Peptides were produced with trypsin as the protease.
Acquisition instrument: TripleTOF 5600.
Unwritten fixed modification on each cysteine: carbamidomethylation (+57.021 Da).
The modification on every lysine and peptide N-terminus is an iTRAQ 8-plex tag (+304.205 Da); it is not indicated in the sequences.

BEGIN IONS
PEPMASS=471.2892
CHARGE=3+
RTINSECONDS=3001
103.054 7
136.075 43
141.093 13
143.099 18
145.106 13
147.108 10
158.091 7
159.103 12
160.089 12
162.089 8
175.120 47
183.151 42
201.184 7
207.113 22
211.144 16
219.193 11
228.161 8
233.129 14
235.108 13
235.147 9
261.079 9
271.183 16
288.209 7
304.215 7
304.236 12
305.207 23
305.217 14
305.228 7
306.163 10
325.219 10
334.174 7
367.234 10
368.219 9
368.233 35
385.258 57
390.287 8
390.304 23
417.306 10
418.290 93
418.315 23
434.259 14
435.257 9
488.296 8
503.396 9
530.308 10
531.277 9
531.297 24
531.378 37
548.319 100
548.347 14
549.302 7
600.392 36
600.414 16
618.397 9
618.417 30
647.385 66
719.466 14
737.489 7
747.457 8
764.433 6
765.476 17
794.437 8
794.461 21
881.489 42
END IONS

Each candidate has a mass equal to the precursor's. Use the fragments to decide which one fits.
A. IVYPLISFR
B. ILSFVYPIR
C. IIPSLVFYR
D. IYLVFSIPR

Choice B, ILSFVYPIR. The b and y ions that match come to 2 for A, 10 for B, 4 for C and 3 for D.

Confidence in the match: high
Identified fragments:
  136.08 immonium Y
  158.09 y1-NH3
  175.12 y1
  183.15 int. PI-CO
  207.11 int. SF-CO
  211.14 int. PI
  235.11 int. SF
  334.17 int. SFV
  368.23 y3-NH3
  385.26 y3
  390.30 a1
  418.29 b1
  503.40 a2
  530.31 y4-H2O
  531.30 y4-NH3
  531.38 b2
  548.32 y4
  600.39 b3-H2O
  618.42 b3
  647.39 y5
  737.49 a4
  747.46 b4-H2O
  765.48 b4
  794.46 y6
  881.49 y7